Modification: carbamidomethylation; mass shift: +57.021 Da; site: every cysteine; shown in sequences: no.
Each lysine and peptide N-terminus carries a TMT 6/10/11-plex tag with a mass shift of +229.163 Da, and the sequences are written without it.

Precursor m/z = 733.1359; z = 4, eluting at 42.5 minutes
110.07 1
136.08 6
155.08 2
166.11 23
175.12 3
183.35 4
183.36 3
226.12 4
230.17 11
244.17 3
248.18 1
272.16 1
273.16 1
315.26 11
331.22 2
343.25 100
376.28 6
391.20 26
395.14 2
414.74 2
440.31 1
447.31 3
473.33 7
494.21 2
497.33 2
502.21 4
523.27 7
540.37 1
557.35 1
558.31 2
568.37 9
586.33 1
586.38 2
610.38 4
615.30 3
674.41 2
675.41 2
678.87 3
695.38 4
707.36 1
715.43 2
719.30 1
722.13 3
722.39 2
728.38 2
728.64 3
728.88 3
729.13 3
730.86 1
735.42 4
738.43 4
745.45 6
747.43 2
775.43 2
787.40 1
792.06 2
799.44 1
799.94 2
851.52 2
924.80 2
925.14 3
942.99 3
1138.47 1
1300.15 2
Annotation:
* 343.25 = b1
* 166.11 = y2^2+
* 230.17 = tag ion
* 315.26 = a1
* 523.27 = y9^2+
* 735.42 = b11^2+
* 728.88 = p-NH3^4+
* 175.12 = y1
* 729.13 = p-NH3^4+ 13C
* 678.87 = b10^2+
* 942.99 = b15^2+
* 728.64 = p-H2O^4+
* 331.22 = y2
* 1300.15 = b22^2+
* 414.74 = b5^2+
* 799.94 = b12^2+ 13C
* 273.16 = y4^2+
* 557.35 = b3
* 586.33 = b8^2+
* 799.44 = b12^2+
* 787.40 = y14^2+
* 730.86 = y13^2+
Peptide candidates:
1. LVDRDTLENAIQTADTAQAEVDRR (90%)
Mods: only the fixed ones; Formula: C118[13C]4H206N37[15N]O45; Calculated monoisotopic mass: 2928.5104 Da; Precursor mass error: +1.4 ppm; Species: Oceanidesulfovibrio marinus; Residues the ladder does not order: V2-D3, R4-D5, T6-E8, N9-A10, T13-D15, T16-E20, V21-D22

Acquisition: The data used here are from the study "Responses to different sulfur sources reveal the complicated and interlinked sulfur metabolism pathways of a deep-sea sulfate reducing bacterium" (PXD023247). Taxon: Oceanidesulfovibrio marinus. Experimental condition: run type: fraction series; strain: CS1; material: cells. Proteins were cut into peptides with trypsin. Mass spectrometer Q Exactive Plus, fragmentation HCD.